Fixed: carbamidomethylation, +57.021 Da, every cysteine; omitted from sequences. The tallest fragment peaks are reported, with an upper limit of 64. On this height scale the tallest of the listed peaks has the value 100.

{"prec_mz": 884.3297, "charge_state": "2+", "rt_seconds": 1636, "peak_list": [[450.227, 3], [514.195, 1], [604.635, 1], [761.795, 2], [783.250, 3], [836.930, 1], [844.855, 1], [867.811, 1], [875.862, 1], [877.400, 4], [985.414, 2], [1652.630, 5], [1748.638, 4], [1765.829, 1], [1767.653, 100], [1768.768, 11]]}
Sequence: DMGY(ph)HVSMMADSTSR
Match confidence: 60%
Observed mass: 1766.645 Da
Assignments:
450.227 y4+
985.414 y9+
1652.630 y14+
783.250 b6+
1767.653 p+

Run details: Sampled organism(s): Homo sapiens. The sample: strain: HEK293T; material: cell lysate; extract: TiO2 phosphopeptide enrichment. Enzyme used for proteolysis: trypsin.